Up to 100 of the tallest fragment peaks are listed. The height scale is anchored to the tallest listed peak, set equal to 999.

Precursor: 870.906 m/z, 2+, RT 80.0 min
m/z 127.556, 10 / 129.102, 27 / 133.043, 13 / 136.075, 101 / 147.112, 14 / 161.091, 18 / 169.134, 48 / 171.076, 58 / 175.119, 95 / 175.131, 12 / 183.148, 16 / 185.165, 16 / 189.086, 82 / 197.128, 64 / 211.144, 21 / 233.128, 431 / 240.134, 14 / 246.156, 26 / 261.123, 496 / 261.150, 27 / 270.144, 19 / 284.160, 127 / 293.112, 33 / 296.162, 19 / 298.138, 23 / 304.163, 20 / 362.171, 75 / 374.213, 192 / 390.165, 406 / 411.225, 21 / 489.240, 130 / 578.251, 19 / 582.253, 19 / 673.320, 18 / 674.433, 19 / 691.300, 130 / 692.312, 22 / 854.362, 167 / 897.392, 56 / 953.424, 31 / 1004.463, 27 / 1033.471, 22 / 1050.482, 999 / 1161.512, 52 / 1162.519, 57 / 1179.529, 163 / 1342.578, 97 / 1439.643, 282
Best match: TSLPYEPVYSDDQAR, 0.99
Theoretical neutral mass: 1739.8002 Da | Bonds covered: 12 of 14 | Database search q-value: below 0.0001 | Neutral mass: 1739.797 Da
Fragment assignments: 136.08 is imm Y; 161.09 is a2; 169.13 is int(PV-CO); 171.08 is b2-H2O; 175.12 is y1; 183.15 is int(LP-CO); 189.09 is b2; 197.13 is int(PV); 211.14 is int(LP); 233.13 is int(PY-CO); 246.16 is y2; 261.12 is int(PY); 284.16 is b3-H2O; 293.11 is int(YE); 374.21 is y3; 390.17 is int(PYE); 489.24 is y4; 673.32 is b6-H2O; 691.30 is y6; 854.36 is y7; 953.42 is y8; 1033.47 is y9-NH3; 1050.48 is y9; 1161.51 is y10-H2O; 1162.52 is y10-H2O iso1; 1179.53 is y10; 1342.58 is y11; 1439.64 is y12

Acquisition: Sample source (organism): Glycine max. The sample: material: leaf; setting: growth chamber, vermiculite; time: 28 days after planting. Proteolysis was carried out with trypsin. Acquired on Q Exactive HF.